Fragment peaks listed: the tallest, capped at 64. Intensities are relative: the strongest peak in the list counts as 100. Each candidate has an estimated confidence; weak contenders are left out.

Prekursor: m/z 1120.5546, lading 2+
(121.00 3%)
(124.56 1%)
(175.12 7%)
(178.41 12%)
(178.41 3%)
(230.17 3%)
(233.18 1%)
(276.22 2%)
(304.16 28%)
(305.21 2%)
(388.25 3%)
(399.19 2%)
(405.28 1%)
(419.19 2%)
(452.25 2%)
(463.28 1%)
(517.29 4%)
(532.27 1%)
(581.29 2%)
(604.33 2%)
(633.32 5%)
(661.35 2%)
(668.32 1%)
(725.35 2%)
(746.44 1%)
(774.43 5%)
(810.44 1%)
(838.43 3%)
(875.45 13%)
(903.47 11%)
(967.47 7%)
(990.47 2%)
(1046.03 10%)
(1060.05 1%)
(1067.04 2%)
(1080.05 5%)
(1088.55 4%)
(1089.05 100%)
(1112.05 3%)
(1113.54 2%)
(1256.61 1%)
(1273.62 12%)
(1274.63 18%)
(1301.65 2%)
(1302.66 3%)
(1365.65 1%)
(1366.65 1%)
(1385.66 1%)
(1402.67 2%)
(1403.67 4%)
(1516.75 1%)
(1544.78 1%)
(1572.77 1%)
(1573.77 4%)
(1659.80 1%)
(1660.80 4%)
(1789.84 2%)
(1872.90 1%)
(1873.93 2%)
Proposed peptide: [TMTpro]-M[Oxidation]ESGIEPSVDLETLDER (prob. 0.99)
Mods: a TMTpro tag on the N-terminus and oxidation on M1
Elemental formula: C87[13C]7H155N21[15N]2O37S
Calculated monoisotopic mass: 2239.0850 Da
Intensity explained: 46%
Cleavages seen: 13 of 16
Protein match: Glucose-induced degradation protein 8 homolog (GID8, Q9NWU2)
Position in protein: 51-67
Taxon: Homo sapiens
Stretches of unproven order: P7-V9, L11-E12
Matched peaks:
(121.00 3%) unassigned
(124.56 1%) unassigned
(175.12 7%) y1
(178.41 12%) unassigned
(178.41 3%) unassigned
(230.17 3%) unassigned
(233.18 1%) unassigned
(276.22 2%) unassigned
(304.16 28%) y2
(305.21 2%) cleaved tag
(388.25 3%) unassigned
(399.19 2%) int. PSVD
(405.28 1%) unassigned
(419.19 2%) y3
(452.25 2%) b1
(463.28 1%) unassigned
(517.29 4%) b2-CH4SO
(532.27 1%) y4
(581.29 2%) b2
(604.33 2%) b3-CH4SO
(633.32 5%) y5
(661.35 2%) b4-CH4SO
(668.32 1%) b3
(725.35 2%) b4
(746.44 1%) unassigned
(774.43 5%) b5-CH4SO
(810.44 1%) a5
(838.43 3%) b5
(875.45 13%) y7
(903.47 11%) b6-CH4SO
(967.47 7%) b6
(990.47 2%) y8
(1046.03 10%) unassigned
(1060.05 1%) unassigned
(1067.04 2%) unassigned
(1080.05 5%) unassigned
(1088.55 4%) precursor-CH4SO++
(1089.05 100%) unassigned
(1112.05 3%) unassigned
(1113.54 2%) unassigned
(1256.61 1%) unassigned
(1273.62 12%) y11
(1274.63 18%) y11 13C
(1301.65 2%) b10-CH4SO
(1302.66 3%) b10-CH4SO 13C
(1365.65 1%) b10
(1366.65 1%) b10 13C
(1385.66 1%) unassigned
(1402.67 2%) y12
(1403.67 4%) unassigned
(1516.75 1%) unassigned
(1544.78 1%) unassigned
(1572.77 1%) y14
(1573.77 4%) unassigned
(1659.80 1%) y15
(1660.80 4%) unassigned
(1789.84 2%) unassigned
(1872.90 1%) unassigned
(1873.93 2%) unassigned

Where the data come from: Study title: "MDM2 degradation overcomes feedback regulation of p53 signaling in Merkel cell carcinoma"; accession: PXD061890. The sample comes from Homo sapiens. Proteolytic enzyme: trypsin. Mass spectrometer Orbitrap Fusion Lumos, fragmentation HCD.